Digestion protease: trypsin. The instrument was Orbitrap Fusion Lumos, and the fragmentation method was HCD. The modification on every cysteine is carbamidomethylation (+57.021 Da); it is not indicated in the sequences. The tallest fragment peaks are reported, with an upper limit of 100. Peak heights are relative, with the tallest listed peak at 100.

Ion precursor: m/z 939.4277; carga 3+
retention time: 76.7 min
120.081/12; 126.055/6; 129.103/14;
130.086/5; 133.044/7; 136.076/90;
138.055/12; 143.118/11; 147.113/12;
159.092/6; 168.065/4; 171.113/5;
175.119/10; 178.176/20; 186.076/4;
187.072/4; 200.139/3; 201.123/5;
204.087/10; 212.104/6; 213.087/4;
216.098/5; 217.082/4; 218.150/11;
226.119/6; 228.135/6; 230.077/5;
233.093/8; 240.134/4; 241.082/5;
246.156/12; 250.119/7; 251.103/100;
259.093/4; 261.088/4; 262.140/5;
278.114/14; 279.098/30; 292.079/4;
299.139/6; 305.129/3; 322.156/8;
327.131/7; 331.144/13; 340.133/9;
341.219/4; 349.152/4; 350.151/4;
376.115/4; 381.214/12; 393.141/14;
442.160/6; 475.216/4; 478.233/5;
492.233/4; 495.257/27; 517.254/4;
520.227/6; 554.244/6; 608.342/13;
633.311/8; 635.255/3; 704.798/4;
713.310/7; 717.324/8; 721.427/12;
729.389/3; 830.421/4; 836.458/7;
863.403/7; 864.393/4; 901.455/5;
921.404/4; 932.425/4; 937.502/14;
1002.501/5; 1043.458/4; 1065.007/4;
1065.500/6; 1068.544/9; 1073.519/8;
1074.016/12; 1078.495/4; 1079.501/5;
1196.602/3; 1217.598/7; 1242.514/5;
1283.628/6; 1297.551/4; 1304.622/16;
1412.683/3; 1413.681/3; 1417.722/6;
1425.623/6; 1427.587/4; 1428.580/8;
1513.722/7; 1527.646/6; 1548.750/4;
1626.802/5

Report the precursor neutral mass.
By the relation M = (m/z − 1.00728) × 3, M is 2815.261 Da.

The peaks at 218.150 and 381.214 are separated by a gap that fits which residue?
Delta = 163.064; match: tyrosine (Y) (residue mass 163.063).

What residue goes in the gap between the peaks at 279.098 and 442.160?
Peak-to-peak difference 163.062; matches tyrosine (Y), residue mass 163.063.

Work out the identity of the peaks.
y1+ +K at 147.113, y2+ +A at 218.150, y3+ +Y at 381.214, y4+ +N at 495.257, y5+ +I at 608.342, y6+ +L at 721.427, y7+ +D at 836.458, y8+ +T at 937.502, y9+ +M at 1068.544, y10+ +Q at 1196.602, y11+ +S at 1283.628, y12+ +E at 1412.683, y13+ +T at 1513.722, y14+ +L at 1626.802, y19++ at 1073.519, b2+ +DY at 279.098, b3+ +Y at 442.160, y1-H2O+ at 129.103, y1-NH3+ at 130.086, y2-H2O+ at 200.139, y2-NH3+ at 201.123, y4-NH3+ at 478.233, y11-H2O++ at 633.311, y19-NH3++ at 1065.007, b2-H2O+ at 261.088, a2+ at 251.103, int. PN at 212.104, int. DP at 213.087, int. SQ at 216.098, int. ES at 217.082, int. IN at 228.135, int. ND at 230.077, int. YN-CO at 250.119, int. YN at 278.114, int. NDP at 327.131, int. LIN at 341.219, int. NYA at 349.152, int. YND at 393.141, int. PNGNH at 520.227, imm(Y) at 136.076, y19-NH3++ isotope at 1065.500, y19++ isotope at 1074.016, y12+ isotope at 1413.681

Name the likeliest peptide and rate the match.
{"DYYNDPNGNHLTESQMTDLINYAK": "confident"}

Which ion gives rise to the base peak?
The annotation at m/z 251.103 is a2+, which stands for the first 2 residues (DY), charge 1+, minus CO.